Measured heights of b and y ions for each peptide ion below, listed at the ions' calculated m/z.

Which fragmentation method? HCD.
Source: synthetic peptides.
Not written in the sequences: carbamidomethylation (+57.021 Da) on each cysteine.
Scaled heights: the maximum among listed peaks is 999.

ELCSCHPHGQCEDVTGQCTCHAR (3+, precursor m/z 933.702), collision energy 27
175.119;154 y1
246.156;192 y2
403.165;154 b3
495.206;154 y8²⁺
545.729;269 y9²⁺
595.264;423 y10²⁺
603.743;154 b10²⁺
683.758;154 b11²⁺
748.279;154 b12²⁺
787.286;346 b6
797.314;461 y13²⁺
804.324;346 y6
805.793;461 b13²⁺
855.327;461 b14²⁺
889.854;269 y15²⁺
905.851;192 b15²⁺
932.383;230 y7
989.404;768 y8
998.391;346 b17²⁺
1006.910;653 y17²⁺
1021.398;154 b8
1075.439;154 y18²⁺
1090.452;999 y9
1198.970;230 y20²⁺
1278.986;269 y21²⁺
1304.547;192 y11

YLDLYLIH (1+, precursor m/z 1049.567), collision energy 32
156.077;559 y1
269.161;330 y2
277.155;310 b2
382.245;240 y3
392.182;999 b3
505.266;659 b4
545.308;130 y4
668.329;539 b5
781.413;290 b6

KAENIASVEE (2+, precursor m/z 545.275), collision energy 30
148.060;999 y1
200.139;64 b2
277.103;467 y2
314.177;113 b6²⁺
329.182;64 b3
357.693;64 b7²⁺
376.171;97 y3
443.225;64 b4
534.241;64 y5
556.309;274 b5
627.346;370 b6
714.378;516 b7
813.446;951 b8
942.489;564 b9

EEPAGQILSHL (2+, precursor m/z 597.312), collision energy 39
132.102;80 y1
259.092;230 b2
269.161;999 y2
356.193;739 y3
468.269;310 y9²⁺
469.277;480 y4
582.361;280 y5
710.420;40 y6
767.441;450 y7
838.478;430 y8
935.531;210 y9

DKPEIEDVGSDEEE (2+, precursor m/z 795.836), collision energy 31
148.060;999 y1
244.129;574 b2
277.103;531 y2
406.146;106 y3
414.193;42 b7²⁺
470.225;276 b4
521.173;64 y4
583.309;468 b5
593.267;170 b11²⁺
608.205;85 y5
657.788;106 b12²⁺
665.226;298 y6
712.351;446 b6
764.294;191 y7
827.378;595 b7
879.321;64 y8
926.447;914 b8
983.468;234 b9
1008.364;85 y9
1070.500;319 b10
1185.527;744 b11
1314.570;638 b12
1347.543;234 y12
1443.612;234 b13

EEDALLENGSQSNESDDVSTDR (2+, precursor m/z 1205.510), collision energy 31
175.119;440 y1
259.092;130 b2
290.146;150 y2
374.119;310 b3
391.194;240 y3
445.157;519 b4
478.226;999 y4
558.241;549 b5
577.294;609 y5
671.325;230 b6
692.321;460 y6
800.367;110 b7
805.830;30 y15²⁺
807.348;190 y7
894.380;539 y8
971.432;30 b9
983.435;30 y18²⁺
1023.423;250 y9
1137.465;320 y10
1224.497;669 y11
1352.556;250 y12
1439.588;200 y13
1496.609;539 y14
1610.652;569 y15
1739.695;430 y16
1852.779;200 y17
1965.863;40 y18

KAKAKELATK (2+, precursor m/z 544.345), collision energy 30
147.113;440 y1
200.139;339 b2
248.160;508 y2
319.198;186 y3
328.234;271 b3
432.282;440 y4
444.779;999 y8²⁺
471.293;406 b9²⁺
480.298;965 y9²⁺
561.324;271 y5
689.419;305 y6
760.456;847 y7
840.530;627 b8
888.551;643 y8
941.578;559 b9
959.588;999 y9

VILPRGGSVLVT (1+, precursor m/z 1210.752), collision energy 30
213.160;110 b2
326.244;50 b3
579.398;430 b5
632.361;130 y7
636.419;50 b6
780.473;70 b8
879.541;80 b9
885.515;440 y9
992.625;130 b10
998.599;90 y10
1091.693;999 b11
1111.683;50 y11

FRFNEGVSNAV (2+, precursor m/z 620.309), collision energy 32
118.086;380 y1
189.123;390 y2
303.166;40 y3
304.177;140 b2
347.669;40 b5²⁺
376.180;150 b6²⁺
390.198;20 y4
425.714;60 b7²⁺
469.230;90 b8²⁺
526.251;30 b9²⁺
561.770;370 b10²⁺
565.288;170 b4
694.331;290 b5
751.352;999 b6
850.421;929 b7
936.442;170 y9
937.453;390 b8
1051.496;559 b9
1122.533;110 b10

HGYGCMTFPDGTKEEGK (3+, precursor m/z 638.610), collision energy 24
195.088;80 b2
204.134;160 y2
374.695;160 y7²⁺
404.149;280 b7²⁺
480.735;959 y9²⁺
554.269;200 y10²⁺
575.203;160 b5
706.244;120 b6
748.384;40 y7
791.327;80 b14²⁺
807.291;360 b7
855.848;200 b15²⁺
860.371;80 y15²⁺
888.882;160 y16²⁺
954.360;360 b8
960.463;999 y9
1107.532;80 y10
1166.439;40 b10

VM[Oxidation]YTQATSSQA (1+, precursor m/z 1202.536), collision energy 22
247.111;60 b2
410.174;80 b3
493.225;140 y5
511.222;130 b4
564.262;240 y6
639.281;450 b5
692.321;549 y7
710.318;999 b6
793.369;859 y8
811.365;789 b7
898.398;470 b8
956.432;320 y9
985.430;450 b9
1113.488;959 b10

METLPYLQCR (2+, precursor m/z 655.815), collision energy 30
175.119;20 y1
261.090;200 b2
335.150;10 y2
362.138;270 b3
418.708;160 y6²⁺
463.208;40 y3
475.250;20 y7²⁺
576.292;40 y4
739.356;50 y5
836.408;999 y6
949.492;70 y7
1050.540;140 y8
1179.583;20 y9

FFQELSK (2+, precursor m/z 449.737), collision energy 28
147.113;91 y1
234.145;204 y2
295.144;182 b2
347.229;170 y3
376.203;102 y6²⁺
423.203;45 b3
476.271;227 y4
552.245;23 b4
604.330;999 y5
751.398;704 y6

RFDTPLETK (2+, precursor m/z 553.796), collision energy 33
147.113;430 y1
248.160;779 y2
304.177;30 b2
309.156;120 b5²⁺
365.698;20 b6²⁺
377.203;80 y3
419.204;390 b3
430.219;20 b7²⁺
480.743;20 b8²⁺
490.287;20 y4
520.251;490 b4
587.340;70 y5
617.304;20 b5
688.388;90 y6
730.388;529 b6
803.415;20 y7
859.431;999 b7
950.483;30 y8
960.479;150 b8